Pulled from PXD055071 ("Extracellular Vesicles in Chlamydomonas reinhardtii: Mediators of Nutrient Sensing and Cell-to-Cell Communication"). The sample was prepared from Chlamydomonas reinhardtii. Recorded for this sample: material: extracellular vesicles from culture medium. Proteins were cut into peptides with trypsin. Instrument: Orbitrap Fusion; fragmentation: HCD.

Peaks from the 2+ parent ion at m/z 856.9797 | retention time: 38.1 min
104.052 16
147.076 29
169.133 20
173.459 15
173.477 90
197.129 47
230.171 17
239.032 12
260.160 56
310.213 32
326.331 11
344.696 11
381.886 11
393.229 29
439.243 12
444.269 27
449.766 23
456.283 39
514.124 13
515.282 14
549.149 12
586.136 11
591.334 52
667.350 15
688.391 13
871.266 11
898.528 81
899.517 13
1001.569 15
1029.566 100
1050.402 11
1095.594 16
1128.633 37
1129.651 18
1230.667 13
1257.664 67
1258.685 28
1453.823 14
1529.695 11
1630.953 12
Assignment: [+229.1629]-VDFPPLMVEPVLQ [0.99]
Modified residues: a TMT 6/10/11-plex tag on the N-terminus; Chemical formula: C78[13C]4H130N15[15N]O21S; Monoisotopic mass: 1711.9422 Da; Error: +1.6 ppm; Backbone bonds with an ion: 9 of 12; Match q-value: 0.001; Protein: BTB domain-containing protein (CHLRE_03g174200v5, A0A2K3DX97); Residues: 451-463; Organism: Chlamydomonas reinhardtii; Residues whose order the peaks leave open: V1-D2, P5-L6, P10-V11
Fragment ions:
y1: 147.076
y2: 260.160
y4: 456.283
b2: 444.269
b3: 591.334
b4: 688.391
b6: 898.528
b7: 1029.566
b8: 1128.633
b9: 1257.664
b11: 1453.823
a7: 1001.569
PV-CO internal: 169.133
PV internal: 197.129
PVL internal: 310.213
PPLMVE internal: 667.350
immonium M: 104.052
whole tag: 230.171